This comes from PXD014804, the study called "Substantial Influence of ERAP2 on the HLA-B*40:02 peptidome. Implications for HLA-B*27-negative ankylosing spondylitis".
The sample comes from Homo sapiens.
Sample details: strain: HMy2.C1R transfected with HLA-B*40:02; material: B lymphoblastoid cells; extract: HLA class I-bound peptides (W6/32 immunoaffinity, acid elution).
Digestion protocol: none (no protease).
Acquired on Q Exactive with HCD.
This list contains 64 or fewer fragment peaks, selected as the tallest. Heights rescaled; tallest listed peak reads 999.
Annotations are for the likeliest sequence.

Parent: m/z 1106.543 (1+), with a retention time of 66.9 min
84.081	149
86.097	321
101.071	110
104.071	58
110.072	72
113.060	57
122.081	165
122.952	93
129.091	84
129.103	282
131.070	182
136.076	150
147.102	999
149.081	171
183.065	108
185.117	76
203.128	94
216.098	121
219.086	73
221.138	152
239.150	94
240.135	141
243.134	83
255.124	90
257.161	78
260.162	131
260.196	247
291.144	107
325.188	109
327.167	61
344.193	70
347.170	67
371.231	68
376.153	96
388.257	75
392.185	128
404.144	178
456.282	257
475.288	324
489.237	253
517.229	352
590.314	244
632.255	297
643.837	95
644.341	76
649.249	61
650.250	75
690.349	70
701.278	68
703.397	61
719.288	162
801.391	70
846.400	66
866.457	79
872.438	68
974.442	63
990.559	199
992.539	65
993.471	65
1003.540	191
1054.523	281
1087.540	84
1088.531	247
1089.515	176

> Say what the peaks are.
84.081: Imm-K-NH3 | 86.097: Imm-L/I | 101.071: Imm-Q | 136.076: Imm-Y | 260.196: y2 | 344.193: int(SQK) | 376.153: a3 | 388.257: y3 | 404.144: b3 | 475.288: y4 | 489.237: a4 | 517.229: b4 | 590.314: y5 | 632.255: b5 | 701.278: b6-H2O | 703.397: y6 | 719.288: b6 | 866.457: y7 | 1088.531: p-H2O | 1089.515: p-NH3

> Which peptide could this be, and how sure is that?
{"[Gln->pyro-Glu]-QEYIDSQKL": "90%"}

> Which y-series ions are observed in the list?
y2, y3, y4, y5, y6 and y7.

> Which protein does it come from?
Centromere-associated protein E (CENPE, Q02224), residues 595 to 603.

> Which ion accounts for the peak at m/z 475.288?
m/z: 475.288 | Ion: y4 | Description: the last 4 residues (SQKL), charge 1+

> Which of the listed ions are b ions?
b3, b4, b5 and b6.